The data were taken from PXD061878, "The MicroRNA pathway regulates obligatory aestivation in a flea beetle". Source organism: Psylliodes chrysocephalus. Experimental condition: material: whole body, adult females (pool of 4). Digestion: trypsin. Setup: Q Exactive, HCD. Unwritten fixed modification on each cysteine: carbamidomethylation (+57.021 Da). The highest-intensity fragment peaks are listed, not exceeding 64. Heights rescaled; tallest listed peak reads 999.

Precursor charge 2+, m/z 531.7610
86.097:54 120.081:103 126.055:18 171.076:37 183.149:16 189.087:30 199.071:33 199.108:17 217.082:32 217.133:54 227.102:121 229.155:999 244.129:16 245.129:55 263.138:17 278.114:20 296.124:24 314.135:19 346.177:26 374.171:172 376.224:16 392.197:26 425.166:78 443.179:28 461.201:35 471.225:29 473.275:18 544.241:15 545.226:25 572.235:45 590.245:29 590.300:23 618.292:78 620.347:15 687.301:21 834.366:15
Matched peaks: L/I immonium 86.10, F immonium 120.08, a2 189.09, b2-H2O 199.07, internal PE-CO 199.11, b2 217.08, internal FP-CO 217.13, internal PE 227.10, y2 229.16, internal FP 245.13, b3-H2O 296.12, b3 314.14, internal PEF 374.17, y3 376.22, internal FPF 392.20, b4-H2O 425.17, b4 443.18, internal SPEF 461.20, internal PEFP 471.23, y4 473.28, b5-H2O 572.24, b5 590.25, internal PEFPF 618.29, y5 620.35, b6 687.30, b7 834.37
Rank 1: ESPEFPFPL 0.99
Modifications: none; Elemental formula: C52H71N9O15; Calculated mass: 1061.5070 Da; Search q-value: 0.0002; Source protein: NADP-dependent oxidoreductase domain-containing protein (PSYICH_LOCUS2751, A0A9P0G968); Protein positions: 317-325; Precursor neutral mass: 1061.507 Da